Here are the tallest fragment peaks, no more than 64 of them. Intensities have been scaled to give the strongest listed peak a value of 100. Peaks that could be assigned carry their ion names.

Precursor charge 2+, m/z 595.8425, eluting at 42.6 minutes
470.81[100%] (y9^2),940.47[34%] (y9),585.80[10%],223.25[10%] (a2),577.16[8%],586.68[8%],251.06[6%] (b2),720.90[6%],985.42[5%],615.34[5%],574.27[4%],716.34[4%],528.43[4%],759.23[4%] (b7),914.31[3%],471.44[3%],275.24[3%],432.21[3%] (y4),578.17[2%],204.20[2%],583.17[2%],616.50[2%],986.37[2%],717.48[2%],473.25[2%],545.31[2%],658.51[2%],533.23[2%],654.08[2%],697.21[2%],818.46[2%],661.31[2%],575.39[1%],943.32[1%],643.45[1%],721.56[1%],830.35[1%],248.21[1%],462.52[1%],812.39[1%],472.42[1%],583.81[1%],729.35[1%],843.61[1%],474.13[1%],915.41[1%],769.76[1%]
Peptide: SYPNALLAITK, probability 99%
Mods: none; Calculated mass: 1189.6707 Da; Share of listed intensity explained: 59%; Cleavages seen: 2 of 10; Measured neutral mass: 1189.670 Da

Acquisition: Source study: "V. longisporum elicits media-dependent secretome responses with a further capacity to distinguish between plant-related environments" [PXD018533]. The sample originates from Verticillium longisporum. Digestion: trypsin. Spectra were acquired by CID fragmentation; the instrument was LTQ Orbitrap Velos. Fragment masses are of low resolution, good to about 0.5 m/z.